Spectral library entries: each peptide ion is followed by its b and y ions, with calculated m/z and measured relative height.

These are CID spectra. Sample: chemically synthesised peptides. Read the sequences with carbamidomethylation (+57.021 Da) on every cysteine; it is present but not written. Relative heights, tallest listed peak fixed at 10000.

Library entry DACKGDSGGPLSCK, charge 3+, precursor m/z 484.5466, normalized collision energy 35
302.660|10000 y5 2+; 633.284|5049 y12 2+; 604.312|3762 y5; 473.190|2783 b10 2+; 394.175|2717 y3; 424.664|2651 b9 2+; 331.171|2502 y6 2+; 848.320|2363 b9; 507.260|1577 y4; 529.732|914 b11 2+
187.071|903 b2; 359.681|864 y7 2+; 553.269|809 y11 2+; 661.334|732 y6; 791.299|704 b8; 403.197|675 y8 2+; 647.245|607 b6; 307.143|557 y2; 718.355|553 y7; 396.153|503 b8 2+
734.277|497 b7; 347.102|352 b3; 367.642|339 b7 2+; 573.248|336 b12 2+; 475.197|271 b4; 653.264|245 b13 2+; 324.126|201 b6 2+; 668.803|138 y13 2+; 805.387|136 y8; 532.218|103 b5
147.113|81 y1; 489.221|65 y10 2+; 460.711|44 y9 2+; 977.436|34 y10; 238.102|27 b4 2+; 254.133|18 y4 2+; 945.373|9 b10; 1058.457|6 b11; 266.613|5 b5 2+

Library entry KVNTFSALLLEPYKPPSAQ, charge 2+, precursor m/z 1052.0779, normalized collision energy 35
887.462|10000 y8; 1216.694|8882 b11; 499.251|7202 y5; 1087.651|3872 b10; 1129.589|3030 y10; 1016.505|2969 y9; 974.567|2888 b9; 1604.905|2465 b14; 1242.673|2231 y11; 861.483|1653 b8
627.346|1421 y6; 1355.757|953 y12; 1476.810|887 b13; 1513.826|792 y14; 748.399|542 b7; 1426.794|462 y13; 943.525|451 b17 2+; 402.198|404 y4; 790.409|290 y7; 590.330|284 b5
1660.895|208 y15; 677.362|182 b6; 851.482|175 b15 2+; 1313.746|171 b12; 1701.957|121 b15; 938.496|120 y17 2+; 1875.985|107 y17; 988.030|96 y18 2+; 1761.942|94 y16; 900.009|67 b16 2+
830.951|66 y15 2+; 678.382|65 y12 2+; 443.261|58 b4; 1957.079|52 b18; 802.956|47 b14 2+; 881.475|45 y16 2+; 757.417|41 y14 2+; 342.214|35 b3; 544.329|33 b10 2+; 657.377|31 b12 2+
565.298|29 y10 2+; 1975.053|29 y18; 1886.042|13 b17; 305.146|13 y3; 1799.010|1 b16

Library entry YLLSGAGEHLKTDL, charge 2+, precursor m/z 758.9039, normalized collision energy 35
693.357|10000 b13 2+; 620.830|4106 y12 2+; 1041.536|2808 b10; 1127.569|2739 y11; 1169.631|1766 b11; 726.414|1697 y6; 1040.537|1570 y10; 912.479|1543 y8; 635.843|1481 b12 2+; 1240.653|1385 y12
476.271|1350 y4; 277.155|1207 b2; 564.288|1028 y11 2+; 928.452|946 b9; 585.319|933 b11 2+; 589.356|771 y5; 983.516|617 y9; 477.271|528 b4; 677.372|490 y13 2+; 348.177|412 y3
390.239|395 b3; 492.261|291 y9 2+; 791.393|289 b8; 605.329|285 b6; 855.457|227 y7; 520.772|182 y10 2+; 534.292|153 b5; 521.272|152 b10 2+; 662.351|111 b7; 247.129|71 y2
1270.679|68 b12; 428.232|41 y7 2+; 1385.706|15 b13; 1353.737|12 y13

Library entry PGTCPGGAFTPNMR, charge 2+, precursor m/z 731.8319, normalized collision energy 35
1047.504|10000 y10; 517.255|2554 y4; 765.371|1591 y6; 416.160|1575 b4; 618.303|1550 y5; 604.271|1511 y11 2+; 946.409|914 b10; 893.430|828 y8; 950.451|784 y9; 698.293|750 b8
524.256|741 y10 2+; 836.408|714 y7; 845.361|663 b9; 627.255|536 b7; 1207.535|523 y11; 513.213|382 b5; 256.129|358 b3; 570.234|356 b6; 683.306|354 y13 2+; 654.795|309 y12 2+
447.219|177 y8 2+; 1157.504|164 b12; 306.159|156 y2; 1308.582|115 y12; 1288.545|95 b13; 420.202|93 y3; 1043.462|75 b11; 1365.604|40 y13

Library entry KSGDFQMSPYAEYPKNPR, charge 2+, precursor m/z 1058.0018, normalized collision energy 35
1234.621|10000 y10; 774.426|5923 y6; 1321.654|5508 y11; 611.362|4895 y5; 993.954|4543 y17 2+; 1452.694|2932 y12; 864.414|2893 y14 2+; 881.382|2517 b8; 1341.578|2363 b12; 1504.641|2302 b13
1727.821|2134 y14; 974.505|2012 y8; 903.468|1716 y7; 950.438|1592 y16 2+; 1729.789|1316 b15; 794.350|1315 b7; 388.183|956 b4; 1212.535|875 b11; 1580.753|803 y13; 865.398|693 b15 2+
1141.498|610 b10; 1137.569|565 y9; 535.251|556 b5; 663.310|513 b6; 1843.832|447 b16; 386.215|400 y3; 921.928|309 y15 2+; 922.420|309 b16 2+; 978.435|235 b9; 617.814|226 y10 2+
514.310|202 y4; 726.851|184 y12 2+; 661.330|161 y11 2+; 790.880|142 y13 2+; 1986.901|112 y17; 1899.869|106 y16; 1601.694|66 b14; 970.946|63 b17 2+; 571.253|52 b10 2+; 1940.885|39 b17
671.293|38 b12 2+; 1842.848|23 y15; 489.721|12 b9 2+

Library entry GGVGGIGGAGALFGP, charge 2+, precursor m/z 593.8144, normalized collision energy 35
1014.537|10000 b13; 746.383|7584 y9; 441.246|6261 b6; 555.289|5324 b8; 867.468|4668 b12; 561.303|4173 y6; 498.267|3718 b7; 1071.558|3632 b14; 433.245|3036 y4; 626.326|2578 b9
320.160|2361 y3; 504.282|2344 y5; 754.384|2265 b11; 689.362|2144 y8; 173.092|1908 y2; 1072.579|1744 y13; 683.347|1660 b10; 973.510|1560 y12; 916.489|550 y11; 328.162|411 b5
632.340|330 y7; 859.467|305 y10; 271.140|158 b4; 214.119|47 b3

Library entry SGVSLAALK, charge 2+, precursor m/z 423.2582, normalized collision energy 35
602.387|10000 y6; 244.129|2751 b3; 351.231|2698 y7 2+; 701.456|1801 y7; 515.282|1627 b6; 515.355|1627 y5; 402.271|1566 y4; 331.161|1368 b4; 331.234|1368 y3; 699.404|506 b8
145.061|486 b2; 260.197|462 y2; 147.113|413 y1; 444.245|359 b5; 586.320|278 b7; 758.477|227 y8; 379.742|163 y8 2+; 258.181|26 y5 2+; 301.697|18 y6 2+; 201.639|5 y4 2+

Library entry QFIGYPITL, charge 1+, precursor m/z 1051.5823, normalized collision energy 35
443.286|10000 y4; 920.488|6270 b8; 609.303|6021 b5; 819.440|3516 b7; 776.455|2634 y7; 663.371|1991 y6; 606.350|1299 y5; 706.356|367 b6; 389.218|274 b3; 923.524|139 y8
446.240|139 b4

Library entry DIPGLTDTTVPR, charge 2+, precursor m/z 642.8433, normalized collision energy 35
528.788|10000 y10 2+; 789.410|478 y7; 1013.515|467 b10; 272.172|410 y2; 1056.568|328 y10; 496.277|245 b5; 914.447|158 b9; 371.240|157 y3; 688.362|142 y6; 573.336|77 y5
959.516|73 y9; 597.324|72 b6; 585.330|48 y11 2+; 229.118|44 b2; 472.288|40 y4; 813.399|39 b8; 383.193|37 b4; 902.494|20 y8; 712.351|18 b7; 1110.568|12 b11
326.171|6 b3; 451.751|4 y8 2+; 480.261|1 y9 2+; 395.209|1 y7 2+

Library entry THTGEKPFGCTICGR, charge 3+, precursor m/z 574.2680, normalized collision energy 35
741.845|10000 y13 2+; 691.321|4370 y12 2+; 239.114|2098 b2; 1067.476|553 y9; 598.289|442 y10 2+; 340.162|412 b3; 534.242|343 y9 2+; 606.303|275 y5; 823.355|231 y7; 654.321|220 b6
766.333|211 y6; 392.171|210 y3; 662.810|202 y11 2+; 505.255|182 y4; 526.226|169 b5; 449.725|120 b8 2+; 558.251|115 b10 2+; 665.316|94 b12 2+; 608.774|93 b11 2+; 970.423|67 y8
773.842|65 b14 2+; 383.670|59 y6 2+; 232.140|52 y2; 412.181|42 y7 2+; 376.190|32 b7 2+; 898.442|32 b8; 303.655|30 y5 2+; 745.332|29 b13 2+; 253.131|23 y4 2+; 751.373|21 b7
478.235|20 b9 2+; 810.375|19 y14 2+; 397.183|19 b4; 955.463|17 b9; 175.119|16 y1; 1115.494|11 b10; 327.664|10 b6 2+; 199.095|9 b4 2+; 1216.542|3 b11; 1381.635|3 y12
1324.614|3 y11

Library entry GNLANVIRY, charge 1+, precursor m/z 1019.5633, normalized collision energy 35
838.489|10000 b8; 569.304|1984 b6; 848.499|1257 y7; 735.415|1045 y6; 664.378|968 y5; 682.388|961 b7; 550.335|871 y4; 451.266|662 y3; 962.542|590 y8; 338.182|413 y2
470.236|331 b5; 356.193|260 b4; 285.156|156 b3

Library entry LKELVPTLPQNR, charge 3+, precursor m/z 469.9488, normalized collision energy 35
514.273|10000 y4; 447.787|6943 b8 2+; 413.233|5493 y7 2+; 257.640|5283 y4 2+; 583.381|4409 b5; 894.566|1296 b8; 462.767|635 y8 2+; 314.182|587 y5 2+; 484.313|573 b4; 417.220|549 y3
781.482|537 b7; 391.245|472 b7 2+; 627.357|348 y5; 242.186|218 b2; 292.194|200 b5 2+; 825.458|188 y7; 340.721|178 b6 2+; 289.162|158 y2; 728.405|139 y6; 371.229|101 b3
496.313|95 b9 2+; 175.119|75 y1; 680.434|73 b6; 647.878|65 y11 2+; 617.364|57 b11 2+; 560.342|53 b10 2+; 186.118|31 b3 2+; 519.309|23 y9 2+; 364.706|5 y6 2+; 209.114|2 y3 2+

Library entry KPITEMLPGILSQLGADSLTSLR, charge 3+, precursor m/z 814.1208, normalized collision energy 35
919.484|10000 y9; 761.439|9639 b14 2+; 1033.564|5171 b20 2+; 791.426|3491 y7; 983.040|3489 b19 2+; 789.950|3242 b15 2+; 476.283|2537 y4; 1133.622|2483 b22 2+; 862.463|2262 y8; 1032.568|2168 y10
704.897|1857 b13 2+; 882.982|1791 b17 2+; 926.498|1716 b18 2+; 676.399|1705 y6; 375.235|1644 y3; 589.367|1020 y5; 1077.080|975 b21 2+; 1080.612|938 b10; 1001.038|854 y19 2+; 597.352|853 b11 2+
825.468|803 b16 2+; 700.370|759 b6; 1193.696|659 b11; 624.333|622 y12 2+; 1247.659|620 y12; 640.868|539 b12 2+; 737.417|533 y14 2+; 936.517|516 y18 2+; 1160.627|505 y11; 516.788|497 y10 2+
910.507|485 b8; 765.928|455 y15 2+; 1156.630|435 y22 2+; 967.528|397 b9; 288.203|385 y2; 1280.728|367 b12; 540.810|354 b10 2+; 1051.562|239 y20 2+; 440.287|233 b4; 1408.787|228 b13
569.329|212 b5; 1360.743|174 y13; 484.268|153 b9 2+; 580.817|140 y11 2+; 339.239|117 b3; 396.217|102 y7 2+; 1521.871|79 b14; 407.231|70 b7 2+; 285.168|67 b5 2+; 460.246|59 y9 2+
338.703|55 y6 2+; 295.187|52 y5 2+; 1530.849|29 y15; 1473.827|27 y14; 1627.901|15 y16; 1578.892|4 b15; 1851.988|3 b18; 1649.929|2 b16